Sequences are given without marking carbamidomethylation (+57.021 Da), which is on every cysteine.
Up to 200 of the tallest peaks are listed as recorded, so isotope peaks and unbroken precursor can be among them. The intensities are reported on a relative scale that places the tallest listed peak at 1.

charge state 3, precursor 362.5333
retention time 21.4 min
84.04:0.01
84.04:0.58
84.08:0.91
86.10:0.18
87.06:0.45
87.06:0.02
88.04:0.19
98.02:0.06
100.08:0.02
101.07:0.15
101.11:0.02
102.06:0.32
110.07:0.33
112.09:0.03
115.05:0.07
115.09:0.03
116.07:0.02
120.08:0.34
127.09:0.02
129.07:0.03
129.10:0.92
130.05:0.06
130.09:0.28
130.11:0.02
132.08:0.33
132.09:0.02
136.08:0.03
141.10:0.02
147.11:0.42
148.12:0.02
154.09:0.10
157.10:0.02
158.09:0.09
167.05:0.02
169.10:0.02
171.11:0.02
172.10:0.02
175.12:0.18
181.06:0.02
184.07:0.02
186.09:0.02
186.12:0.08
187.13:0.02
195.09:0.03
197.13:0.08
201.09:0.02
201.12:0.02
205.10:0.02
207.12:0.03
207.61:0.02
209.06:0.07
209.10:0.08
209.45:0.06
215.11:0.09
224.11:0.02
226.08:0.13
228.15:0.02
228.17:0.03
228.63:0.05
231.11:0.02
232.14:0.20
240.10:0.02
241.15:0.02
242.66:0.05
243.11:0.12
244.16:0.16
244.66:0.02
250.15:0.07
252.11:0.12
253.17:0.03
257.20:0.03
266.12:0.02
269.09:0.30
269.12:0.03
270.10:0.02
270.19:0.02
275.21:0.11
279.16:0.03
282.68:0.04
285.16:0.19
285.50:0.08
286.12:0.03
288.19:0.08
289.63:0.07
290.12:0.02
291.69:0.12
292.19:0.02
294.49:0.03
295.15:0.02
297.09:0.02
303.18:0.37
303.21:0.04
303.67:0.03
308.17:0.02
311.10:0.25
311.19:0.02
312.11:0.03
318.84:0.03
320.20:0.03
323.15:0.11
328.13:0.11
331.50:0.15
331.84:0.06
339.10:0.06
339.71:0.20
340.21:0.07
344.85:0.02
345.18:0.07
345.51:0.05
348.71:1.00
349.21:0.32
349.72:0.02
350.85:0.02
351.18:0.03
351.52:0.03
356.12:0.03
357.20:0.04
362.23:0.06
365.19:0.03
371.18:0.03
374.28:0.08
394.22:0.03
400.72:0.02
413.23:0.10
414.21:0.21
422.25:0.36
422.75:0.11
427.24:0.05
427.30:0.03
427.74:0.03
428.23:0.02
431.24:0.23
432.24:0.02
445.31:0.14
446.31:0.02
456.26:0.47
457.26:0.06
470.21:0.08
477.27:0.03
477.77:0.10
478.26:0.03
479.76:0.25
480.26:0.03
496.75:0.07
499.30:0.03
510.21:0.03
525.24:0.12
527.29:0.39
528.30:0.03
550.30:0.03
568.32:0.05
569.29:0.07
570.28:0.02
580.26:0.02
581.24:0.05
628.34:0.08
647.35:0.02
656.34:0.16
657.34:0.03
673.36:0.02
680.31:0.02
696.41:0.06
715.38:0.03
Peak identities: 147.11 y1, 275.21 y2, 374.28 y3, 445.31 y4, 291.69 y5++, 320.20 y6++, 696.41 y7, 348.71 y7++, 422.25 y8++, 243.11 b2, 129.10 y1-H2O, 130.09 y1-NH3, 257.20 y2-H2O, 427.30 y4-H2O, 477.77 y9-NH3++, 226.08 b2-NH3, 87.06 a1, 215.11 a2, 252.11 internal GGH, 266.12 internal GHA, 308.17 internal HAV, 323.15 internal GGHA, 365.19 internal GHAV, 84.04 Imm-Q-NH3, 84.08 Imm-K-NH3, 101.07 Imm-Q, 101.11 Imm-K, 110.07 Imm-H, 120.08 Imm-F, 130.11 y1-H2O 13C, 148.12 y1 13C, 292.19 y5++ 13C, 349.21 y7++ 13C, 349.72 y7++ 13C2, 446.31 y4 13C
Proposed peptide: NQFGGHAVKK (0.99)
Modifications: none
Elemental formula: C48H76N16O13
Theoretical neutral mass: 1084.5778 Da
Matched intensity: 45%
Backbone bonds with an ion: 8 of 9
Organism: Amycolatopsis mediterranei
Order not fixed by the main ion series: N1-Q2
Probably co-isolated: LRADAEQAGR, charge 3, m/z 362.86; its peaks: 175.12 y1, 232.14 y2, 303.18 y3, 431.24 y4, 456.26 b4, 527.29 b5, 656.34 b6

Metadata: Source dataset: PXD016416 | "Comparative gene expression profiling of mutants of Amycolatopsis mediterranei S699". Organism(s): Amycolatopsis mediterranei S699. Conditions of this sample: material: cells. Cleavage enzyme: trypsin. Recorded on Q Exactive.